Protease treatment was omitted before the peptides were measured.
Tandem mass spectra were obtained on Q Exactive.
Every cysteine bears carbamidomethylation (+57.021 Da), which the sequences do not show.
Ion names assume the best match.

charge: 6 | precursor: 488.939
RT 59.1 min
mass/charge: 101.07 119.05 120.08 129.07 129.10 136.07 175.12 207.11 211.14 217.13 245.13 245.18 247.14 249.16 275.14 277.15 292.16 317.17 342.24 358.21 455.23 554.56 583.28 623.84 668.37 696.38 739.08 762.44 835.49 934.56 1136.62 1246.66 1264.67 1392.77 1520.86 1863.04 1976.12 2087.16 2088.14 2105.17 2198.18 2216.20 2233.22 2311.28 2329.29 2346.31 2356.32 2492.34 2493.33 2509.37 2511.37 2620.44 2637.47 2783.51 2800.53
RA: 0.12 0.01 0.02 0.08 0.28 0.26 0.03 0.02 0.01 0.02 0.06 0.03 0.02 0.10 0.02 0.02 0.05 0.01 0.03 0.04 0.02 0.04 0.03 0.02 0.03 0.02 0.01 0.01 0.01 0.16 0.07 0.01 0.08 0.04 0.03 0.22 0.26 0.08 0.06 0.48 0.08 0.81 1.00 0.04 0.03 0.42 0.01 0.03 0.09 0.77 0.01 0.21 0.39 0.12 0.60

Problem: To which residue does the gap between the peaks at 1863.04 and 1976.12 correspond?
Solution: The residue matching the gap of 113.08 is leucine or isoleucine (L/I), residue mass 113.08.

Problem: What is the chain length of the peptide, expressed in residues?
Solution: 23 residues long.

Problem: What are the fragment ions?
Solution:
175.12 y1 +R
835.49 y6
934.56 y7 +V
1136.62 y9 +SD
1264.67 y10 +Q
1392.77 y11 +K
1520.86 y12 +K
1863.04 y14 +WR
1976.12 y15 +L
2105.17 y16 +E
2233.22 y17 +Q
2346.31 y18 +I
2509.37 y19 +Y
2637.47 y20 +K
2800.53 y21 +Y
129.07 b2 +GA
583.28 b5 +YKY
1246.66 y10-H2O
2087.16 y16-H2O
2088.14 y16-NH3
2216.20 y17-NH3
2329.29 y18-NH3
2492.34 y19-NH3
2620.44 y20-NH3
2783.51 y21-NH3
249.16 int. YI-CO
277.15 int. YI
292.16 int. YK
455.23 int. YKY
120.08 immonium F
136.07 immonium Y

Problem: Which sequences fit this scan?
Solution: GAYKYIQELWRKKQSDVMRFLLR
Certainty: very strong, 99%
Competing matches: none close

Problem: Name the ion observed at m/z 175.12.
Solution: The ion observed at m/z 175.12 is y1. It represents the last residue (R), charge 1+.